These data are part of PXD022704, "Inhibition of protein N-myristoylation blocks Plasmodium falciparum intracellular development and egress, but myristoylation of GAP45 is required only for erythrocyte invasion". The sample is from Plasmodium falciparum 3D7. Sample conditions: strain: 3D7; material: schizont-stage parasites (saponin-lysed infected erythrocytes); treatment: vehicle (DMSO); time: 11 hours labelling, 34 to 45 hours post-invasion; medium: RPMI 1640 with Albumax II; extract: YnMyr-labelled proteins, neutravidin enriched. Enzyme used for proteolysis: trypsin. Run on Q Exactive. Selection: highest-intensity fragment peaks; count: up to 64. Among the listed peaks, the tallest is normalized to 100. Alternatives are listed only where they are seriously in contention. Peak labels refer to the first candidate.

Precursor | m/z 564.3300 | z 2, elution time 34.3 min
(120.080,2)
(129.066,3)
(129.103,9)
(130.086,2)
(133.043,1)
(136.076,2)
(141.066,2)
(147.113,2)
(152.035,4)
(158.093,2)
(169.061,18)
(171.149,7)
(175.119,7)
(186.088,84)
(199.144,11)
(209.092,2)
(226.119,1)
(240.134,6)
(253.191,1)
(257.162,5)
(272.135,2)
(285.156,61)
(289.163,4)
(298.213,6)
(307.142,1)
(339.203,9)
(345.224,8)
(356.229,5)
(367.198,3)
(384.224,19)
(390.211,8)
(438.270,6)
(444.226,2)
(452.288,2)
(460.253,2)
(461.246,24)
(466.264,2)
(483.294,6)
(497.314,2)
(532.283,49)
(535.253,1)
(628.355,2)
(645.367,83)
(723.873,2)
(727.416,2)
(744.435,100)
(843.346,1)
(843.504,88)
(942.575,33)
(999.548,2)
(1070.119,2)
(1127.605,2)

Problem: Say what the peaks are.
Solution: 175.119 [y1 +R]; 289.163 [y2 +N]; 390.211 [y3 +T]; 461.246 [y4 +A]; 532.283 [y5 +A]; 645.367 [y6 +I]; 744.435 [y7 +V]; 843.504 [y8 +V]; 942.575 [y9 +V]; 186.088 [b2 +GQ]; 285.156 [b3 +V]; 384.224 [b4 +V]; 483.294 [b5 +V]; 272.135 [y2-17]; 444.226 [y4-17]; 727.416 [y7-17]; 169.061 [b2-17]; 367.198 [b4-17]; 466.264 [b5-17]; 158.093 [a2]; 257.162 [a3]; 356.229 [a4]; 171.149 [internal VV-28]; 199.144 [internal VV]; 298.213 [internal VVV]

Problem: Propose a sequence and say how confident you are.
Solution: {"GQVVVIAATNR": "very strong"}

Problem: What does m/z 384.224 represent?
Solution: The peak at m/z 384.224 comes from b4, that is, the first 4 residues (GQVV), charge 1+.

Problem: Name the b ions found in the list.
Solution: b2, b3, b4 and b5.

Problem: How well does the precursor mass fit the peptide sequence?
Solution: We calculate m/z 564.3302, so the error is -0.4 ppm.

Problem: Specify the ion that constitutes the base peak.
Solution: At m/z 744.435: y7, corresponding to the last 7 residues (VIAATNR), charge 1+.